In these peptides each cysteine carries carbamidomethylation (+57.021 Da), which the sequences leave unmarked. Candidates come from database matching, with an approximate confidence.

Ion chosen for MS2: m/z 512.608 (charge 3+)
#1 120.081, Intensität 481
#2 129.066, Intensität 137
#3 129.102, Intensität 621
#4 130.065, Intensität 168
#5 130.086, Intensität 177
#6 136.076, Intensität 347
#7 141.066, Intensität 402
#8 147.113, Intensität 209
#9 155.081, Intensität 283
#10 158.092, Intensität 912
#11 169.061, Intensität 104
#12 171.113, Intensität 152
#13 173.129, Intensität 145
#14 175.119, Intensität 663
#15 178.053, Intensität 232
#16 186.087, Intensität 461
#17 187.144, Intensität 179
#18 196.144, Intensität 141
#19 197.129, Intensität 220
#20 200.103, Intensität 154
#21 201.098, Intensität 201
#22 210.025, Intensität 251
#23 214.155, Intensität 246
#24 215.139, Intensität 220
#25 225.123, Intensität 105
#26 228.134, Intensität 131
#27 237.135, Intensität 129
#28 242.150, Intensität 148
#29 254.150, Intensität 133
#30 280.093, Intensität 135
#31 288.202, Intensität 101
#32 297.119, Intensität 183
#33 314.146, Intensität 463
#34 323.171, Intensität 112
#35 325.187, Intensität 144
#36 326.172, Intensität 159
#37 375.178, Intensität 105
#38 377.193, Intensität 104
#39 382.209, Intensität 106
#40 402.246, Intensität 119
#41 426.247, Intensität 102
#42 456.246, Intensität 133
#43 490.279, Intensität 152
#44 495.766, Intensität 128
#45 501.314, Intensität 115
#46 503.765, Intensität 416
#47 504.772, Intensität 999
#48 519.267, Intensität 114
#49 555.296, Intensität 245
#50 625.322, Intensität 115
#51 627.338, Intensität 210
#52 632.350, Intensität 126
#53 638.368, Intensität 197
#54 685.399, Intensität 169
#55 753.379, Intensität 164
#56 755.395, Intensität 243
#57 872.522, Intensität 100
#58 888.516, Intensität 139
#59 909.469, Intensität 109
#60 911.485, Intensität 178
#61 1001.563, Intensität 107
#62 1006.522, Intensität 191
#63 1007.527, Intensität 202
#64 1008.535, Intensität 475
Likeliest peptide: NAQITPGVQHLW(+15.99)R
Estimated probability: 0.90
Elemental formula: C68H106N22O19; Monoisotopic mass: 1534.8005 Da; Explained intensity: 41%; Bond coverage: 10 of 12; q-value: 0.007; Residues whose order the peaks leave open: N1-A2, G7-V8
Fragment assignments:
504.772,y8++
158.092,a2
175.119,y1
1008.535,y8
314.146,b3
186.087,b2
555.296,y9++
755.395,y5
627.338,y4
297.119,b3-NH3
911.485,y7
490.279,y3
254.150,int. PGV
456.246,y7++
632.350,int. PGVQHL
519.267,int. PGVQH
382.209,int. PGVQ
377.193,y2
169.061,b2-NH3

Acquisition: The sample was prepared from Homo sapiens. Experimental condition: material: oocyte (single cell); time: metaphase II; treatment: in vivo maturation. The sample was digested using trypsin. The instrument was Q Exactive HF, and the fragmentation method was HCD.